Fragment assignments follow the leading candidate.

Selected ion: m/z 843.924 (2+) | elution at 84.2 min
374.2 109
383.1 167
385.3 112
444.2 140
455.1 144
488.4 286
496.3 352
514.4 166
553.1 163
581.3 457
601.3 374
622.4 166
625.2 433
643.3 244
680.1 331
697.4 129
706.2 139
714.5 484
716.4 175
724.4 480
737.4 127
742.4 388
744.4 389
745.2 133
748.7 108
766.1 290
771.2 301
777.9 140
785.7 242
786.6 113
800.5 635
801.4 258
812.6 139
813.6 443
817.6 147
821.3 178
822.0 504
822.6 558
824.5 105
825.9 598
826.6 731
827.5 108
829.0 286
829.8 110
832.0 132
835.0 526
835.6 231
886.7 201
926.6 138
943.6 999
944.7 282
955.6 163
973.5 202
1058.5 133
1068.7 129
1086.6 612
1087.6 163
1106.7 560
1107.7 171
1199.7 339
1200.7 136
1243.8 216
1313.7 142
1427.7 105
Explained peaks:
- 943.6: y9+
- 1086.6: b10+
- 1106.7: y10+
- 835.0: p-H2O++
- 714.5: y6+
- 581.3: b5+
- 744.4: b6+
- 601.3: y5+
- 1199.7: b11+
- 680.1: y12++
- 771.2: b14++
- 766.1: y14++
- 488.4: y4+
- 944.7: y9+ M+1
- 1243.8: y11+
- 973.5: b9+
- 886.7: y8+
- 716.4: a6+
- 1107.7: y10+ M+1
- 622.4: y11++
- 1087.6: b10+ M+1
- 1313.7: b12+
- 444.2: b4+
- 926.6: y9-NH3+
- 1200.7: b11+ M+1
- 745.2: b6+ M+1
- 1058.5: a10+
- 697.4: y6-NH3+
- 737.4: y13++
- 374.2: y3+
- 1427.7: b13+
Call: [+57.0215]-VGDDHYGTAILNNLK - fairly confident
Elemental formula: C73H115N21O25
Cleavages seen: 13 of 14
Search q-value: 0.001
From protein: Ribokinase (rbsK, P36945)
Observed mass: 1685.833 Da
Residues the ladder does not order: T8-A9

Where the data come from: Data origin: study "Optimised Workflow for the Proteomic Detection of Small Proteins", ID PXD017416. The sample material stems from Bacillus subtilis subsp. subtilis str. 168. Peptides were produced with trypsin as the protease. Acquired with CID fragmentation. Fragment tolerance: 0.5 m/z.